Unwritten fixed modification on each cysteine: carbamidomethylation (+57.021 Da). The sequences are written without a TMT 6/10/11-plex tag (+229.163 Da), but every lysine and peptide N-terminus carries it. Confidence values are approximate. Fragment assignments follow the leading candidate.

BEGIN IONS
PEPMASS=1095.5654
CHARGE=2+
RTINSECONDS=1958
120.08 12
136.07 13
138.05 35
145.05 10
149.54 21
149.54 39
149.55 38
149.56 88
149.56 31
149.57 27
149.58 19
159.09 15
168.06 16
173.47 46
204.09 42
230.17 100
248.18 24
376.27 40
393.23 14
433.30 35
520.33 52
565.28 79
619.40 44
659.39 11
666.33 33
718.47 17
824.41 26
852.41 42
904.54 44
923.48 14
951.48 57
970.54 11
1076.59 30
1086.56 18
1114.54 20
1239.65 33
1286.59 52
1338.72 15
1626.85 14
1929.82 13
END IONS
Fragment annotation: 136.07 [imm Y] | 159.09 [imm W] | 230.17 [intact tag] | 376.27 [y1] | 393.23 [b1] | 433.30 [y2] | 520.33 [y3] | 565.28 [b3] | 619.40 [y4] | 666.33 [b4] | 718.47 [y5] | 824.41 [a5] | 852.41 [b5] | 904.54 [y6] | 923.48 [a6] | 951.48 [b6] | 1076.59 [y8] | 1086.56 [p-18(2+)] | 1114.54 [b7] | 1239.65 [y9] | 1286.59 [b9] | 1338.72 [y10]
Peptide call: YGDTWVYGDWVVSGK
ID confidence: 0.99
Could also be: nothing close
Modifications: only the fixed ones | Chemical formula: C98[13C]8H150N20[15N]2O28 | Error: -1.7 ppm | Matched intensity: 61% | Bond coverage: 12 of 14 | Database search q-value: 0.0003 | Protein match: Endonuclease/exonuclease/phosphatase domain-containing protein (CTHT_0064350, G0SEN2) | Position in protein: 200-214 | Measured neutral mass: 2189.116 Da

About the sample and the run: The sample comes from Thermochaetoides thermophila. Conditions of this sample: strain: CGMCC 3.17990; material: mycelium; medium: CCM medium; time: 3 days growth; temperature: 30, 50 and 55 °C mixed in one TMT set; fraction: 8. Digest: trypsin. Acquisition details: instrument Q Exactive Plus, fragmentation HCD.